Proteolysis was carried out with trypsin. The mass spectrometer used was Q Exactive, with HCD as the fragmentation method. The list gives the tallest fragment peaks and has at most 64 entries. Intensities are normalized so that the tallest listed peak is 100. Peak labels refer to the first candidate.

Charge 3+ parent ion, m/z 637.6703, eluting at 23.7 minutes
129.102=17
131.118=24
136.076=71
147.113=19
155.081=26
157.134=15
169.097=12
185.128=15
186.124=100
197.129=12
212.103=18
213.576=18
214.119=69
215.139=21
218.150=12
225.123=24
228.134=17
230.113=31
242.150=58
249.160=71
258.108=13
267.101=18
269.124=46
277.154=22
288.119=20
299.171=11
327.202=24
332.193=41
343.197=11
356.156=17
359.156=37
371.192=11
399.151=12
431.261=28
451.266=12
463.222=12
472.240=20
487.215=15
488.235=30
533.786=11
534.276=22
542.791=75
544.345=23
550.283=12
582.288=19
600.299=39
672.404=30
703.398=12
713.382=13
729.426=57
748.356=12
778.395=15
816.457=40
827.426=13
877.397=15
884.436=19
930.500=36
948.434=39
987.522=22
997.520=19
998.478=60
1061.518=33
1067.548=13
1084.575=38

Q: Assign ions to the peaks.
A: y(1)-H2O+ = 129.102, y(1)+ = 147.113, y(2)+ = 218.150, b(2)-NH3+ = 225.123, b(2)+ = 242.150, DAA internal = 258.108, NPG internal = 269.124, TDA internal = 288.119, AIN internal = 299.171, LVN internal = 327.202, y(3)+ = 332.193, b(3)+ = 343.197, PGNS internal = 356.156, TDAA internal = 359.156, DAAI internal = 371.192, y(4)+ = 431.261, y(12)-H2O++ = 533.786, y(12)-NH3++ = 534.276, y(12)++ = 542.791, y(5)+ = 544.345, b(6)-H2O+ = 582.288, b(6)+ = 600.299, y(7)+ = 672.404, b(7)+ = 713.382, y(8)+ = 729.426, y(9)+ = 816.457, b(8)+ = 827.426, y(10)+ = 930.500, y(11)+ = 987.522, y(12)-NH3+ = 1067.548, y(12)+ = 1084.575

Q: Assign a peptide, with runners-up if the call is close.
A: IQTDAAINPGNSGGALVNAK
Confidence: almost certain
Other candidates: none found

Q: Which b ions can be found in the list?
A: b2, b3, b6, b7 and b8.